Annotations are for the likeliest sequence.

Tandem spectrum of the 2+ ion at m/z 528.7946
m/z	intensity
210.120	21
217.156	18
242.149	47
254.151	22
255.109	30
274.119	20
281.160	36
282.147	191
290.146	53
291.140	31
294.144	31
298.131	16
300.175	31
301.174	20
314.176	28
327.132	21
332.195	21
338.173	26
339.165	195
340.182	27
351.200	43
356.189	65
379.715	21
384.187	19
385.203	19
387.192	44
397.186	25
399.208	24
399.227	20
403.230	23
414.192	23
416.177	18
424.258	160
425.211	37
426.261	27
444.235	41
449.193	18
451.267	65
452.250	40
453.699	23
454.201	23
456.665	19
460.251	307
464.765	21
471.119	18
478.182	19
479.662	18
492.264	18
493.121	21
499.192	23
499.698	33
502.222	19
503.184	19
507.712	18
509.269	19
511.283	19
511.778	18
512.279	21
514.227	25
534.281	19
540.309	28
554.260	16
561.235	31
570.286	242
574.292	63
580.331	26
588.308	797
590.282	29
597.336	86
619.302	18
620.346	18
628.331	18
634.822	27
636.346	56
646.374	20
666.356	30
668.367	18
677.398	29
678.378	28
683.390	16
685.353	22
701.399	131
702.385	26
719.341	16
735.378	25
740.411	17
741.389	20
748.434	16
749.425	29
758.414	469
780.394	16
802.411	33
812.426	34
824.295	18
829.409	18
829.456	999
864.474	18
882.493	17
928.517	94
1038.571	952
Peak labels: 829.456: y8; 588.308: y5; 758.414: y7; 460.251: y4; 339.165: b4-NH3; 282.147: b3-NH3; 701.399: y6; 928.517: y9; 597.336: b6; 451.267: b5-H2O; 356.189: b4; 636.346: b7-H2O; 290.146: y2; 242.149: internal-IQ; 351.200: y6^2+; 452.250: b5-NH3; 281.160: b3-H2O; 812.426: y8-NH3; 749.425: b8-H2O; 403.230: y3; 464.765: y9^2+; 379.715: y7^2+; 210.120: b2-H2O; 741.389: y7-NH3; 864.474: b9-H2O; 740.411: y7-H2O; 683.390: y6-H2O
Best hit: QVAGIQGIDR (99%)
Chemical formula: C44H77N15O15
Monoisotopic mass: 1055.5724 Da
Precursor error: +2.2 ppm
Explained intensity: 56%
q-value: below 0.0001
Neutral mass: 1055.575 Da

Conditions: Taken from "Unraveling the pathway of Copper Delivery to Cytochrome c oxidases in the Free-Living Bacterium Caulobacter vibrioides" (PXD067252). organism=Caulobacter vibrioides NA1000. Digested with trypsin. Recorded on timsTOF Pro.